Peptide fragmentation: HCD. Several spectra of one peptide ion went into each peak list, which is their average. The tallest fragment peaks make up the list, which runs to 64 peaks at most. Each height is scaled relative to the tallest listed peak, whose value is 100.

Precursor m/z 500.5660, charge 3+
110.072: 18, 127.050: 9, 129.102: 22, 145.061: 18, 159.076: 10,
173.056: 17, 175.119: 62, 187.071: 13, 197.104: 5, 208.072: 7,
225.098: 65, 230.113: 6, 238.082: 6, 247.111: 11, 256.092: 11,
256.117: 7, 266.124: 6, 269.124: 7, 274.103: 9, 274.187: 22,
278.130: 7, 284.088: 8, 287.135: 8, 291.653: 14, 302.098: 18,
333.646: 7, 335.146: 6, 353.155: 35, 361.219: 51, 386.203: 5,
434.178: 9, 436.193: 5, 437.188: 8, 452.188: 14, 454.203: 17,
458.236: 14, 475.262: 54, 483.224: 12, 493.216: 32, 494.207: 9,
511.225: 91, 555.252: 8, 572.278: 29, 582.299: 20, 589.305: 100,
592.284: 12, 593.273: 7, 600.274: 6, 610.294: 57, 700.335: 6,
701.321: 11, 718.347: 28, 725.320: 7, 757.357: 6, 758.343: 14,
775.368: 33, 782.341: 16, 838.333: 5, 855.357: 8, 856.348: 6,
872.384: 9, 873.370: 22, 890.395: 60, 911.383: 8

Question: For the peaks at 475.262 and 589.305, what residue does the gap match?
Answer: Here the gap is 114.043, a match for asparagine (N) with its residue mass of 114.043.

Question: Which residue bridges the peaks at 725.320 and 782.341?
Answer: The gap equals 57.021 and corresponds to glycine (G), which has a residue mass of 57.021.

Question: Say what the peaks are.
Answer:
* 589.305 = y5
* 511.225 = b5
* 225.098 = b2
* 175.119 = y1
* 890.395 = y8
* 610.294 = b6
* 475.262 = y4
* 361.219 = y3
* 353.155 = b3
* 775.368 = y7
* 493.216 = b5-18
* 572.278 = y5-17
* 718.347 = y6
* 873.370 = y8-17
* 274.187 = y2
* 582.299 = a6
* 110.072 = immonium H
* 302.098 = internal-N(+0.98)GE
* 145.061 = internal-N(+0.98)G-28
* 173.056 = internal-N(+0.98)G
* 454.203 = b4
* 782.341 = b8
* 758.343 = y7-17
* 458.236 = y4-17
* 187.071 = internal-GE
* 592.284 = b6-18
* 483.224 = a5
* 701.321 = y6-17
* 247.111 = b5-18(2+)
* 159.076 = internal-TG
* 872.384 = y8-18
* 287.135 = internal-QTG
* 284.088 = internal-N(+0.98)GE-18
* 911.383 = b9
* 725.320 = b7
* 256.117 = b5(2+)
* 269.124 = internal-QTG-18
* 266.124 = internal-HQ
* 700.335 = y6-18
* 757.357 = y7-18
* 230.113 = internal-QT
* 335.146 = b3-18
* 436.193 = b4-18
* 197.104 = a2
* 386.203 = internal-QTGV

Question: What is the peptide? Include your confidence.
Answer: SHQTGVN(+0.98)GENNSVR
How sure: high